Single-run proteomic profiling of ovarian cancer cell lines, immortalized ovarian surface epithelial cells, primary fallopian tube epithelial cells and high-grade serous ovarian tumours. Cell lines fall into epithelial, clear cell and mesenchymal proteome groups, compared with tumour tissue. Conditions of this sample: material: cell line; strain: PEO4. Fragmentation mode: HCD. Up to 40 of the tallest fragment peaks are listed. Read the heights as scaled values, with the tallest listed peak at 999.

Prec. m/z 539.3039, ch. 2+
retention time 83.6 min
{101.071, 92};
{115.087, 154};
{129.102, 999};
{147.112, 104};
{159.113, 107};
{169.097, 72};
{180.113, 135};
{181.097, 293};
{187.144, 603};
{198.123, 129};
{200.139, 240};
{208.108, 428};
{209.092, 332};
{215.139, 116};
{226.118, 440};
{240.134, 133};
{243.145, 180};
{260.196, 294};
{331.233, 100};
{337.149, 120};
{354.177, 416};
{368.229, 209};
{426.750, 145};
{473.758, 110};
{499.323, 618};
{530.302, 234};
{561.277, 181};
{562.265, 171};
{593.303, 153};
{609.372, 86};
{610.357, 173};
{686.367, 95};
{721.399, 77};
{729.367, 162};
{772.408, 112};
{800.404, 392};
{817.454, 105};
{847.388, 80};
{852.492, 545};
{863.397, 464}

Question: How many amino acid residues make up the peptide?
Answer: Number of residues: 10.

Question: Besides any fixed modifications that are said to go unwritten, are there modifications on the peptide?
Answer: Nope.

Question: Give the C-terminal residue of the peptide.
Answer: Leucine or isoleucine, L/I.

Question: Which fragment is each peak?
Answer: 260.196 -> y2, 331.233 -> y3, 499.323 -> y5, 852.492 -> y8, 426.750 -> y8++, 226.118 -> b2, 473.758 -> b9++, 610.357 -> y6-NH3, 208.108 -> b2-H2O, 209.092 -> b2-NH3, 561.277 -> b5-H2O, 562.265 -> b5-NH3, 729.367 -> b7-H2O, 800.404 -> b8-H2O, 101.071 -> a1, 198.123 -> a2, 530.302 -> prec-H2O++, 169.097 -> internal PA, 200.139 -> internal AK, 240.134 -> internal PAA, 354.177 -> internal PQQ, 368.229 -> internal PAAK, 593.303 -> internal PQQPAA

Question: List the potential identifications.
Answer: QPPQQPAAKI (0.99)